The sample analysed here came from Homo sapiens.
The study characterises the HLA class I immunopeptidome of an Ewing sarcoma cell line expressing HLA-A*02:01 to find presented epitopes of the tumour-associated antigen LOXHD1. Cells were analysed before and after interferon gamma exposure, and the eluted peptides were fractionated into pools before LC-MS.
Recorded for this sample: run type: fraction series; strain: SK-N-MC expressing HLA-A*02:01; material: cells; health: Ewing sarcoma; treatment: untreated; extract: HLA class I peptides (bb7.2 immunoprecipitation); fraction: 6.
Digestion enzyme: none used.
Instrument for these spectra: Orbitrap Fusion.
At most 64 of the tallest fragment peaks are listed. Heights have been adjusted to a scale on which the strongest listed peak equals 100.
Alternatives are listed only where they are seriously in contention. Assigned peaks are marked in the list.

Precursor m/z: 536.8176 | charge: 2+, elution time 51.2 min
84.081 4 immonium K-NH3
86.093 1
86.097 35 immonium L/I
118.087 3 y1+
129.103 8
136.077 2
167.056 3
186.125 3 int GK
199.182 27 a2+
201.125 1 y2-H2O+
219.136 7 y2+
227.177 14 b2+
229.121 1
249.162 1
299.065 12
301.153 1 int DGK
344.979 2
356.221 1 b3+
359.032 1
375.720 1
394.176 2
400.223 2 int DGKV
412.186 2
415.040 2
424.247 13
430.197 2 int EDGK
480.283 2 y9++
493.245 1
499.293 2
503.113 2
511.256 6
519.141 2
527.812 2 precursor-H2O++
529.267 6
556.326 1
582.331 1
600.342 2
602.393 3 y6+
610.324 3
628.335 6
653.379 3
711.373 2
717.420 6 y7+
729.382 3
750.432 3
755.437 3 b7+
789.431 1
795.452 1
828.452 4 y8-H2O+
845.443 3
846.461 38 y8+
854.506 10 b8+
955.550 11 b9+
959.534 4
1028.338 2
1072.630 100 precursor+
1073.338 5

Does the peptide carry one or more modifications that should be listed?
Nope.

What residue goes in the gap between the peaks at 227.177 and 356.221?
The distance between the peaks is 129.044, which fits the residue mass of glutamate (E), 129.043.

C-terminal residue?
V (valine).

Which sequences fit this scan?
1. LIEDGKVVTV (0.99)

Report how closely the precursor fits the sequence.
m/z calculated: 536.8161. Resulting error: +2.9 ppm.

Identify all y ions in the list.
y1, y2, y6, y7, y8 and y9.

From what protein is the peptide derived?
Nuclear migration protein nudC (NUDC, Q9Y266), residues 234 to 243.

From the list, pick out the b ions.
b2, b3, b7, b8 and b9.